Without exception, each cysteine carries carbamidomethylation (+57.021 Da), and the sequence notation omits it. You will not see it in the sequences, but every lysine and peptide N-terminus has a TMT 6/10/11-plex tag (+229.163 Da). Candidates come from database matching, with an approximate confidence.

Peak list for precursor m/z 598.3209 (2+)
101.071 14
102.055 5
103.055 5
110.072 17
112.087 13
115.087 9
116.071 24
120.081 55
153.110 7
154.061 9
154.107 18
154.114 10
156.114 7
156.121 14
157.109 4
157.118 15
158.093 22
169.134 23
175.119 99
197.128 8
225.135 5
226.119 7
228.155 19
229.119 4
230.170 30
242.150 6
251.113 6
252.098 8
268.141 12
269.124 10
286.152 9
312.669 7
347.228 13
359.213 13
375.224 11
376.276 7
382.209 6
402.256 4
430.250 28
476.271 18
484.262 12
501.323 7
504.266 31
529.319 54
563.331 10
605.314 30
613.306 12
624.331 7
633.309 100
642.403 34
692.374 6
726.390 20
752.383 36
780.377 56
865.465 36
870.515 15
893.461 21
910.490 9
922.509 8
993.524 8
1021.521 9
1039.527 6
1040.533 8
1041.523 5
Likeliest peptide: ME[Methyl]EFLQR - 75%
Observed mass: 1194.627 Da
Identified fragments: 633.309 b3 | 175.119 y1 | 780.377 b4 | 120.081 F immonium | 865.465 a5 | 752.383 a4 | 504.266 b2 | 230.170 whole tag | 605.314 a3 | 158.093 y1-NH3 | 893.461 b5 | 476.271 a2 | 101.071 Q immonium | 112.087 R-NH3 immonium | 563.331 y4 | 286.152 y2-NH3 | 1021.521 b6 | 993.524 a6 | 242.150 int. LQ | 692.374 y5 | 102.055 E immonium | 157.109 y1-H2O

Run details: Sampled organism(s): Mus musculus. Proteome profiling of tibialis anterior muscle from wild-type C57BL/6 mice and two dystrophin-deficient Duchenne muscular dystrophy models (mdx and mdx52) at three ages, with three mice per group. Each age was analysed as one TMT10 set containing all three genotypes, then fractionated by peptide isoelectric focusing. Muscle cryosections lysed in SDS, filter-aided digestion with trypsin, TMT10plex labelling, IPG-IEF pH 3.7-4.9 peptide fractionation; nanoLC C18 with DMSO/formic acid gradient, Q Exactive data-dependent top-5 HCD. The proteins underwent trypsin digestion. Setup: Q Exactive, HCD.